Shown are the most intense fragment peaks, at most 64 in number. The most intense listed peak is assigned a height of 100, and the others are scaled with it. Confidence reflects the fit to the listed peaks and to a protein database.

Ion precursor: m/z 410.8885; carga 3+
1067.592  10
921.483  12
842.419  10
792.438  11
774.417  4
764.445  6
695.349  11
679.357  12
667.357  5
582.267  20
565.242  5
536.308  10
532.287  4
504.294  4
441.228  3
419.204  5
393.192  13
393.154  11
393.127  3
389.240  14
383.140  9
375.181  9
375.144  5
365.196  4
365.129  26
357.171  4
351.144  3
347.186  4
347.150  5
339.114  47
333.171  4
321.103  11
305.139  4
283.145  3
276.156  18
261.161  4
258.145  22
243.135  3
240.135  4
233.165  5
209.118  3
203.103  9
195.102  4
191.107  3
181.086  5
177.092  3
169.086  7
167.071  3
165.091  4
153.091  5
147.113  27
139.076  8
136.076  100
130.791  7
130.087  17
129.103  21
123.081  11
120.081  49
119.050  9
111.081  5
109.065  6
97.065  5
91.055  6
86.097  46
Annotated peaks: Y immonium (136.076), F immonium (120.081), L/I immonium (86.097), y1 (147.113), y2-H2O (258.145), y1-H2O (129.103), b4 (582.267), y2 (276.156), y1-NH3 (130.087), y3 (389.240), b5 (695.349), b6 (842.419), y8 (1067.592), y4 (536.308), LF-CO internal (233.165), b4-NH3 (565.242), FRD internal (419.204), a5 (667.357), LF internal (261.161), FRDL internal (532.287), IE internal (243.135), a2 (283.145)
Call: YFRDLFIEK
Est. probability: 0.99
Elemental formula: C60H87N13O15
Matched intensity: 56%
Bonds covered: 6 of 8
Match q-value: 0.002
Taxon: Homo sapiens
Measured neutral mass: 1229.644 Da
Residues the ladder does not order: F2-D4

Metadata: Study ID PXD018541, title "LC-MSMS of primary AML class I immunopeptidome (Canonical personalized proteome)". The sample material stems from Homo sapiens. Measurement was carried out with no protease digestion. The measurements were made on Q Exactive HF.